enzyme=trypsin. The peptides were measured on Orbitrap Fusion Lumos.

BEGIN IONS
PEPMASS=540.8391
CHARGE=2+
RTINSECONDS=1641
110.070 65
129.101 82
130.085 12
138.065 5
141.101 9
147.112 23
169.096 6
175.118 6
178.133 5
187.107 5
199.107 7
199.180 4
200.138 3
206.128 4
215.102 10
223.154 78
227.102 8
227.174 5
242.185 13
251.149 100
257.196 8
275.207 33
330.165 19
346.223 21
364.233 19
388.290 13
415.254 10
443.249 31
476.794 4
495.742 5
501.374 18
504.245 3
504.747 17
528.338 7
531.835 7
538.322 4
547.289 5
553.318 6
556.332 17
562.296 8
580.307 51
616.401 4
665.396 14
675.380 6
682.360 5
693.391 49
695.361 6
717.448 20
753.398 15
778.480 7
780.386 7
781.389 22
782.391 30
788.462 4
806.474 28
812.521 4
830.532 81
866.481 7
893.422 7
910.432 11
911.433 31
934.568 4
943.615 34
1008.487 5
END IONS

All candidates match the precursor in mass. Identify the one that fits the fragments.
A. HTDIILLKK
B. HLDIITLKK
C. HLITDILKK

Selected: C, HLITDILKK. Looking at matched b and y ions, we get 9 for A, 9 for B and 14 for C.

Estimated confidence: 0.99
Annotation: 147.112 [y1]; 275.207 [y2]; 388.290 [y3]; 501.374 [y4]; 616.401 [y5]; 717.448 [y6]; 830.532 [y7]; 943.615 [y8]; 251.149 [b2]; 364.233 [b3]; 580.307 [b5]; 693.391 [b6]; 806.474 [b7]; 934.568 [b8]; 129.101 [y1-H2O]; 130.085 [y1-NH3]; 257.196 [y2-H2O]; 812.521 [y7-H2O]; 346.223 [b3-H2O]; 562.296 [b5-H2O]; 675.380 [b6-H2O]; 788.462 [b7-H2O]; 223.154 [a2]; 665.396 [a6]; 778.480 [a7]; 531.835 [precursor-H2O²⁺]; 199.180 [internal LI-CO]; 227.174 [internal LI]; 242.185 [internal LK]; 330.165 [internal ITD]; 443.249 [internal LITD]; 110.070 [immonium H]